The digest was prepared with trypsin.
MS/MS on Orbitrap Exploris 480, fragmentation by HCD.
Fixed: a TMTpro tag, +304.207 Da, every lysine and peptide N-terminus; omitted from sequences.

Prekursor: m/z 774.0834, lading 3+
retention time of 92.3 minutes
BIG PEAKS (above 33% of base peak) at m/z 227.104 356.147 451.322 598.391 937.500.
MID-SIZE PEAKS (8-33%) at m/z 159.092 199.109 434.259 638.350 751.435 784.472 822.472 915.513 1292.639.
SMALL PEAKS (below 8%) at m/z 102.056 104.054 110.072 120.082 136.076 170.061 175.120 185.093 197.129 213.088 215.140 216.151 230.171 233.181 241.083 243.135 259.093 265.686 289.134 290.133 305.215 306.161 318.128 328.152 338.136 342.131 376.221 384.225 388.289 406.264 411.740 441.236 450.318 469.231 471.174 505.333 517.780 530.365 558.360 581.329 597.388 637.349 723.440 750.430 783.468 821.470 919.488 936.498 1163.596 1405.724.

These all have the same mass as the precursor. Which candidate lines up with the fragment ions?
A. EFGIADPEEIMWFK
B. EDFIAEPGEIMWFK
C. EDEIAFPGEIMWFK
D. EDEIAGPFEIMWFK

Candidate A: EFGIADPEEIMWFK. Matched b and y ions stand at 13 for A, 8 for B, 8 for C and 8 for D.

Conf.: 99%
Ion assignments:
| m/z | ion |
|---|---|
| 102.056 | E immonium |
| 104.054 | M immonium |
| 120.082 | F immonium |
| 159.092 | W immonium |
| 185.093 | int. DP-CO |
| 199.109 | int. PE-CO |
| 213.088 | int. DP |
| 215.140 | int. EI-CO |
| 227.104 | int. PE |
| 241.083 | int. EE-H2O |
| 243.135 | int. EI |
| 259.093 | int. EE |
| 290.133 | int. MW-CO |
| 305.215 | whole tag |
| 318.128 | int. MW |
| 338.136 | int. PEE-H2O |
| 342.131 | int. DPE |
| 356.147 | int. PEE |
| 384.225 | y3-NH3^2 |
| 406.264 | a1 |
| 434.259 | b1 |
| 451.322 | y1 |
| 469.231 | int. PEEI |
| 471.174 | int. DPEE |
| 581.329 | b2 |
| 598.391 | y2 |
| 638.350 | b3 |
| 723.440 | a4 |
| 751.435 | b4 |
| 784.472 | y3 |
| 822.472 | b5 |
| 915.513 | y4 |
| 919.488 | b6-H2O |
| 937.500 | b6 |
| 1163.596 | b8 |
| 1292.639 | b9 |
| 1405.724 | b10 |